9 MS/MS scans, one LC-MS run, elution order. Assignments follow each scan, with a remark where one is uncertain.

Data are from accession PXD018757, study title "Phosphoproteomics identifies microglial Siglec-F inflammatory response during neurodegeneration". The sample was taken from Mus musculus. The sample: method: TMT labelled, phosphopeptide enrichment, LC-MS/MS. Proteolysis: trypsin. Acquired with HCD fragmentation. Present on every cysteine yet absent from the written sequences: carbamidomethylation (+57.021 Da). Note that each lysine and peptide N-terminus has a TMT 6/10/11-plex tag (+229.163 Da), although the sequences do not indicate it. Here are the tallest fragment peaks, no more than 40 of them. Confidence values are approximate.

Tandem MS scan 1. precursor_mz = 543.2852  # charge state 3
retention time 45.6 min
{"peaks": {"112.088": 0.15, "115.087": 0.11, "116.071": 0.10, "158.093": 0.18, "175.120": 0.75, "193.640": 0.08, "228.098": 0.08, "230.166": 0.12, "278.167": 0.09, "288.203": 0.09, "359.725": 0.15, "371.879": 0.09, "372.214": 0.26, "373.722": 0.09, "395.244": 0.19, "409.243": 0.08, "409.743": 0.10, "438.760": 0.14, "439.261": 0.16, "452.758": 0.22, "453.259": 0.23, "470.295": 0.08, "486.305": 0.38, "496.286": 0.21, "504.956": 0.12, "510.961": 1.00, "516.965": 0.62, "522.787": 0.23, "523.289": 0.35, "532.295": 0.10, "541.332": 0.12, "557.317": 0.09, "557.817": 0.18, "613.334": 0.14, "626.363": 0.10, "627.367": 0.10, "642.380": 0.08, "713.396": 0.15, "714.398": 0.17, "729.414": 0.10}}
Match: RTATSASAS(ph)PTLR
Certainty: high, 99%
Modified residues: phosphorylation on S9; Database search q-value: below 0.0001
Assigned peaks: 112.09 is Imm-R-NH3, 158.09 is y1-NH3, 175.12 is y1, 193.64 is b1++, 278.17 is y5-H3PO4++, 288.20 is y2, 373.72 is b5++, 409.24 is b6++, 452.76 is b7++, 453.26 is b7++ isotope, 470.30 is b2-NH3, 486.31 is y4, 522.79 is b9-H3PO4++, 541.33 is b3-NH3, 626.36 is y6-H3PO4, 642.38 is b4-NH3, 713.40 is y7-H3PO4, 729.41 is b5-NH3

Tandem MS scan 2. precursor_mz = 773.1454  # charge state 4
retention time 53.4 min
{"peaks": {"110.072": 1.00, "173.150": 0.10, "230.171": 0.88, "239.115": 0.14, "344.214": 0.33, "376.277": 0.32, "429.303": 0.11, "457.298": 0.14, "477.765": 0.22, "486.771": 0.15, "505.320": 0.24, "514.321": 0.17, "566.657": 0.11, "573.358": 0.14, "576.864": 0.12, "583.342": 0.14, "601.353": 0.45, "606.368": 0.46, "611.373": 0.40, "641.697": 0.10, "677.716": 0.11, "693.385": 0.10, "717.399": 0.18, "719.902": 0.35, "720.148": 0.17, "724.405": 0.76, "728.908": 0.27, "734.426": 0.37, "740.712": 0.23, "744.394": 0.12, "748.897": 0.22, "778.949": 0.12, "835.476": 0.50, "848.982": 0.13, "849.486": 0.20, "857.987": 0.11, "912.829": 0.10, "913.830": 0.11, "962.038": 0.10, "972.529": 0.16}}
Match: NLGSPPKS(ph)PTHAS(ph)PQHTQTEK
Certainty: fairly high, 90%
Alternatives: NLGSPPKS(ph)PT(ph)HASPQHTQTEK (very low, 10%)
These differ only in where the modification sits.
Modified residues: phosphorylation on S8 and phosphorylation on S13; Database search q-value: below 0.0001
Assigned peaks (first sequence): 110.07 is Imm-H, 230.17 is cleaved tag, 239.12 is internal TH, 344.21 is b1, 376.28 is y1, 429.30 is a2, 457.30 is b2, 477.77 is y6-H2O++, 486.77 is y6++, 505.32 is y2, 514.32 is b3, 573.36 is a4, 576.86 is b7++, 583.34 is b4-H2O, 601.35 is b4, 606.37 is y3, 611.37 is b8-H3PO4++, 717.40 is y4-NH3, 734.43 is y4, 778.95 is b11-H3PO4++, 835.48 is y5, 972.53 is y6

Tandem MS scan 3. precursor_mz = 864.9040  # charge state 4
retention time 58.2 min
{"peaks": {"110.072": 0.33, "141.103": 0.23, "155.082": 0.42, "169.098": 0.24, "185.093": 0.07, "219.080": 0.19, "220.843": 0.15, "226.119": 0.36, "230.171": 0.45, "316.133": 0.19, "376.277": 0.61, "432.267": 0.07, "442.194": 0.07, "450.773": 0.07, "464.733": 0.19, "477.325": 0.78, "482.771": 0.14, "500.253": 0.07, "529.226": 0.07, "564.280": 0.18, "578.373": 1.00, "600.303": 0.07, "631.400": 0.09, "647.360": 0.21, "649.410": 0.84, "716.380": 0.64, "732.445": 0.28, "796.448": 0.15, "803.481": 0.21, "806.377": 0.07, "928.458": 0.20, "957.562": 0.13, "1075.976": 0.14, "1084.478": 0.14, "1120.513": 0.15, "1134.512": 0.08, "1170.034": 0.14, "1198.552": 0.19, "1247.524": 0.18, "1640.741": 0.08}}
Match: TTSQS(ph)PDAQASCGHPQTDSVAGPAM(ox)ATTK
Certainty: fairly high, 90%
Modified residues: phosphorylation on S5 and oxidation on M25
Assigned peaks: 110.07 is Imm-H, 141.10 is internal PA-CO, 155.08 is internal GP, 169.10 is internal PA, 219.08 is internal AM(ox), 226.12 is internal PQ, 230.17 is cleaved tag, 316.13 is internal PAM(ox), 376.28 is y1, 432.27 is b2, 442.19 is internal PQTD, 450.77 is y7-CH4SO++, 477.33 is y2, 482.77 is y7++, 529.23 is internal PQTDS, 578.37 is y3, 631.40 is y4-H2O, 647.36 is b4, 649.41 is y4, 716.38 is b5-H3PO4, 732.45 is y5-CH4SO, 796.45 is y5, 803.48 is y6-CH4SO, 928.46 is b7-H3PO4, 957.56 is y8-CH4SO, 1084.48 is b19-H3PO4++

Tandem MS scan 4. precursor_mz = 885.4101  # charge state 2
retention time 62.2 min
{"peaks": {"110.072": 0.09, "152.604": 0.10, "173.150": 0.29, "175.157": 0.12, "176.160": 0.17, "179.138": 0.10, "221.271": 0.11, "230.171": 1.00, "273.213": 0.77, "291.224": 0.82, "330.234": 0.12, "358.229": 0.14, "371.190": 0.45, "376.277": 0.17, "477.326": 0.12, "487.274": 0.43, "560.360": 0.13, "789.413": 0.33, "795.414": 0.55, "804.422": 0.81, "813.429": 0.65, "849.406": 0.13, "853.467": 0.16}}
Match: QEFS(ph)SEEM(ox)TK
Certainty: low, 50%
Alternatives: QEFSS(ph)EEM(ox)TK (very low, 35%)
These differ only in where the modification sits.
Assigned peaks (first sequence): 230.17 is cleaved tag, 330.23 is a1, 358.23 is b1, 376.28 is y1, 477.33 is y2, 487.27 is b2, 560.36 is y3-CH4SO

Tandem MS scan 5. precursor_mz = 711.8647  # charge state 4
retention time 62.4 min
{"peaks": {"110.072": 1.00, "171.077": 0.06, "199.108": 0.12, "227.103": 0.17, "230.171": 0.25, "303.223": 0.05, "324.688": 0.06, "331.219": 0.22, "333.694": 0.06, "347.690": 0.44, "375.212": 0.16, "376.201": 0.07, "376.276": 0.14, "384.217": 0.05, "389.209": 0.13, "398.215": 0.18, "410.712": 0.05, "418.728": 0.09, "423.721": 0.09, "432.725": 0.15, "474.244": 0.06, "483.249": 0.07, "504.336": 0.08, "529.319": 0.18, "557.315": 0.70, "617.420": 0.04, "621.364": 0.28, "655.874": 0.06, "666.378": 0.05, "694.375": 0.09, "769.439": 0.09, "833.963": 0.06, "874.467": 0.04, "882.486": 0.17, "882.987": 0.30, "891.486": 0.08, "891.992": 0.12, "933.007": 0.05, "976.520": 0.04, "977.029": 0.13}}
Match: TPEHTSTPELNS(ph)PQRENLQK
Certainty: fairly high, 90%
Modified residues: phosphorylation on S12
Assigned peaks: 110.07 is Imm-H, 199.11 is internal TP, 227.10 is internal PE, 230.17 is cleaved tag, 303.22 is a1, 331.22 is b1, 347.69 is b4++, 376.28 is y1, 389.21 is b5-H2O++, 398.22 is b5++, 432.73 is b6-H2O++, 483.25 is b7-H2O++, 504.34 is y2, 529.32 is a3, 557.32 is b3, 617.42 is y3, 621.36 is y8++, 655.87 is y9-H3PO4++, 666.38 is a4, 694.38 is b4, 769.44 is y11-H3PO4++, 833.96 is y12-H3PO4++, 882.49 is y13-H3PO4++, 882.99 is y13-H3PO4++ isotope, 933.01 is y14-H3PO4++, 976.52 is y15-H3PO4++

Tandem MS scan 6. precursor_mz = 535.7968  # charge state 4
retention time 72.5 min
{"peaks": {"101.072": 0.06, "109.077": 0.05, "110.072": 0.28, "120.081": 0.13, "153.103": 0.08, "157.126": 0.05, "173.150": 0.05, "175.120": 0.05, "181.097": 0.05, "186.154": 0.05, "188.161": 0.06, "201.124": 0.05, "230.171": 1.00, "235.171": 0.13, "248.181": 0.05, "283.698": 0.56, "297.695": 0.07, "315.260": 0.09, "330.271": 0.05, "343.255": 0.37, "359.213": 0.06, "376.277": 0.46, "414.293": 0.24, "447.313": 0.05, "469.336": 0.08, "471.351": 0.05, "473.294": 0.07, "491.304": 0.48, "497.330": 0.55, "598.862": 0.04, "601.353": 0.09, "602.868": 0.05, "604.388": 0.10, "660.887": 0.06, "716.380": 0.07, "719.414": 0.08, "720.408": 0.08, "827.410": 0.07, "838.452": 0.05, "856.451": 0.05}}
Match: LAT(ph)PEDKQDIDK
Certainty: high, 99%
Modified residues: phosphorylation on T3; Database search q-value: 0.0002
Assigned peaks: 101.07 is Imm-Q, 230.17 is cleaved tag, 315.26 is a1, 343.26 is b1, 376.28 is y1, 414.29 is b2, 473.29 is y2-H2O, 491.30 is y2, 497.33 is b3-H3PO4, 601.35 is internal DKQ, 602.87 is y6++, 604.39 is y3, 716.38 is internal DKQD, 719.41 is y4, 838.45 is b6-H3PO4

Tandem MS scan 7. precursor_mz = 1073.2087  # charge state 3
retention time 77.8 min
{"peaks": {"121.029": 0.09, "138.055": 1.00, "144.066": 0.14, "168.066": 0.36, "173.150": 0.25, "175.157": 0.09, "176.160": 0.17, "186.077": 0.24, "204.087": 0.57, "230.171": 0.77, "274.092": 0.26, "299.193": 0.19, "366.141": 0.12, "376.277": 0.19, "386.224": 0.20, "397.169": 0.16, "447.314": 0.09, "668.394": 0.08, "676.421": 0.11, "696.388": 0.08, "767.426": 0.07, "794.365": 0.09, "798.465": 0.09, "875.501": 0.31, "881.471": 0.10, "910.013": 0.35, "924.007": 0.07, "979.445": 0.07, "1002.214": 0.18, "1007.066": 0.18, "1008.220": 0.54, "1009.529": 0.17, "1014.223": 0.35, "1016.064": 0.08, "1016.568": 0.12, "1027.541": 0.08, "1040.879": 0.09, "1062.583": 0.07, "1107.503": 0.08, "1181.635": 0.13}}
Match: S(ph)SPNVANQPPS(ph)PGGKGPYTSGTAAK
Certainty: fairly high, 85%
Alternatives: SS(ph)PNVANQPPS(ph)PGGKGPYTSGTAAK (very low, 10%)
These differ only in where the modification sits.
Modified residues: phosphorylation on S1 and phosphorylation on S11; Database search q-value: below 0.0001
Assigned peaks (first sequence): 230.17 is cleaved tag, 376.28 is y1, 386.22 is b2-H3PO4, 397.17 is b1, 447.31 is y2, 676.42 is y5, 696.39 is b5-H3PO4, 767.43 is b6-H3PO4, 794.37 is b5, 798.47 is y12++, 875.50 is y14++, 881.47 is b7-H3PO4, 910.01 is y15-H3PO4++, 979.45 is b7, 1007.07 is y17-H3PO4++, 1009.53 is b8-H3PO4, 1107.50 is b8, 1181.64 is y10

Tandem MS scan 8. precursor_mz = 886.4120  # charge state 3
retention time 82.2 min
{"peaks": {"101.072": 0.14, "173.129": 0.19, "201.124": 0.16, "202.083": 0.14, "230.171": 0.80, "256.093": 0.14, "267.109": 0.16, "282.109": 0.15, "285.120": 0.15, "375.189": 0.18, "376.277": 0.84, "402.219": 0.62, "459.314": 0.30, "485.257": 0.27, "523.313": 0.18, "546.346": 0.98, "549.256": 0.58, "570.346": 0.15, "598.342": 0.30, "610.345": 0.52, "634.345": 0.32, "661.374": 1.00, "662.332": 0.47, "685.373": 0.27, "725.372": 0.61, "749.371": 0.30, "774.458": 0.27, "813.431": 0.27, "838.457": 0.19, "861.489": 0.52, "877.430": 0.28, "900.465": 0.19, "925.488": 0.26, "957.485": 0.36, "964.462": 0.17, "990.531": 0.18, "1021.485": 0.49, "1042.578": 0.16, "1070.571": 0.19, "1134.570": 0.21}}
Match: GDM(ox)ISQSGLSNS(ph)TESLDSM(ox)K
Certainty: low, 40%
Alternatives: GDM(ox)ISQSGLSNST(ph)ESLDSM(ox)K (very low, 30%); GDM(ox)ISQSGLS(ph)NSTESLDSM(ox)K (very low, 25%)
These differ only in where the modification sits.
Assigned peaks (first sequence): 101.07 is Imm-Q, 173.13 is internal IS-CO, 201.12 is internal IS, 202.08 is internal SN, 230.17 is cleaved tag, 376.28 is y1, 402.22 is b2, 459.31 is y2-CH4SO, 485.26 is b3-CH4SO, 523.31 is y2, 546.35 is y3-CH4SO, 549.26 is b3, 598.34 is b4-CH4SO, 610.35 is y3, 661.37 is y4-CH4SO, 685.37 is b5-CH4SO, 725.37 is y4, 749.37 is b5, 774.46 is y5-CH4SO, 813.43 is b6-CH4SO, 838.46 is y5, 861.49 is y6-CH4SO, 877.43 is b6, 900.47 is b7-CH4SO, 925.49 is y6, 957.49 is b8-CH4SO, 964.46 is b7, 990.53 is y7-CH4SO, 1021.49 is b8, 1070.57 is b9-CH4SO, 1134.57 is b9

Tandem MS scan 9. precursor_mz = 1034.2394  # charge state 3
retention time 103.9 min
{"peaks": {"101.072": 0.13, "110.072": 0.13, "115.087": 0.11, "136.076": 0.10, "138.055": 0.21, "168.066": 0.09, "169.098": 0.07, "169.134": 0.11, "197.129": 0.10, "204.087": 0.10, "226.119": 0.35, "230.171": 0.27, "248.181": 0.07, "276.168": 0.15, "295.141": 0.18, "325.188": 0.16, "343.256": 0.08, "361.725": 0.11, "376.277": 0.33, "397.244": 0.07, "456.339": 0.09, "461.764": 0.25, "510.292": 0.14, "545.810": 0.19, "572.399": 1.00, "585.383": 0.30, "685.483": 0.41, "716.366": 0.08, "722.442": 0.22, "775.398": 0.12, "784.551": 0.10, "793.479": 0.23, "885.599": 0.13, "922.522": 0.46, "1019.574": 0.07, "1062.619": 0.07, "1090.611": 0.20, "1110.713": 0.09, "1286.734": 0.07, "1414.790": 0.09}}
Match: LLEHAEPAPVQPQPSS(ph)PQTVLPVK
Certainty: medium, 75%
Alternatives: LLEHAEPAPVQPQPS(ph)SPQTVLPVK (very low, 20%)
These differ only in where the modification sits.
Assigned peaks (first sequence): 101.07 is Imm-Q, 110.07 is Imm-H, 169.10 is internal PA, 169.13 is internal PV-CO, 197.13 is internal PV, 226.12 is internal QP, 230.17 is cleaved tag, 325.19 is internal PVQ, 343.26 is b1, 361.73 is b4++, 376.28 is y1, 397.24 is b5++, 456.34 is b2, 461.76 is b6++, 510.29 is b7++, 545.81 is b8++, 572.40 is y3, 585.38 is b3, 685.48 is y4, 722.44 is b4, 784.55 is y5, 793.48 is b5, 885.60 is y6, 922.52 is b6, 1019.57 is b7, 1062.62 is a8, 1090.61 is b8, 1110.71 is y8, 1286.73 is b10, 1414.79 is b11